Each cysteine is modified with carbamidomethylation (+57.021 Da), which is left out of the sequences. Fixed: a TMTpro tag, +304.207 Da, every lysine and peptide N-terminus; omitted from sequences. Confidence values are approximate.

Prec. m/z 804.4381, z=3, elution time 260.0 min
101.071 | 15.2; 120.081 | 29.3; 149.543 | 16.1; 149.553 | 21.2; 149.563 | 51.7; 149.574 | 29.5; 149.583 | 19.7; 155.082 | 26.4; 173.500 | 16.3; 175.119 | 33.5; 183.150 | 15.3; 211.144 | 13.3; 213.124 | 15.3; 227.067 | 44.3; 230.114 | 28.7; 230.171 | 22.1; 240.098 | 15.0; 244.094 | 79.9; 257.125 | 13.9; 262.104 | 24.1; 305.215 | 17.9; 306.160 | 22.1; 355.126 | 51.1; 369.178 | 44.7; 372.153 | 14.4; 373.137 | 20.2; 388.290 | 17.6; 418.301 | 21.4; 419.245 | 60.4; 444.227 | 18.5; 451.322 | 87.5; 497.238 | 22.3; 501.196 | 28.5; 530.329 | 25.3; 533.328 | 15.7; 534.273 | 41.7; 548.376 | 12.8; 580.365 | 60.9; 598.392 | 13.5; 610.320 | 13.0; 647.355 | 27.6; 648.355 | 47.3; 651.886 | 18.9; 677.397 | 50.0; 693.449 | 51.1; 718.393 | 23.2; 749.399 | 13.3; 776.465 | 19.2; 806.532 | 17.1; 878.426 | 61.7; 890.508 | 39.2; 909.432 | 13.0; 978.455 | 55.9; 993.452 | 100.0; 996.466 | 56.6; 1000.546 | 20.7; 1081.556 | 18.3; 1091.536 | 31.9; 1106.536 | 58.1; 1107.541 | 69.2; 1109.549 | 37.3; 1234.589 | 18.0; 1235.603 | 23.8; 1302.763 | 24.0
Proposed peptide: DIDTCSIPGVDQLIEK (near certain, 99%)
Mods: only the fixed ones
Calculated monoisotopic mass: 2410.2911 Da
Error: +0.6 ppm
Share of listed intensity explained: 33%
Bond coverage: 10 of 15
Species: Mus musculus
Observed mass: 2410.292 Da
Ion assignments: 451.322 y1 | 580.365 y2 | 996.466 b6 | 978.455 b6-H2O | 693.449 y3 | 648.355 b3 | 369.178 internal-PGVD | 1109.549 b7 | 1091.536 b7-H2O | 1302.763 y9 | 497.238 internal-PGVDQ | 651.886 y9++ | 1081.556 a7 | 305.215 whole tag | 806.532 y4 | 533.328 b2 | 101.071 Q immonium | 749.399 b4 | 909.432 b5 | 610.320 internal-PGVDQL
Probable co-eluting peptide: GPAFVNPLIPENKEEEELFK [z=4] - 530.329 b3 | 598.392 y2 | 677.397 b4 | 776.465 b5 | 890.508 b6

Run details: Taxonomy: Mus musculus. Proteins were proteolysed with trypsin. Measured on Orbitrap Fusion (HCD).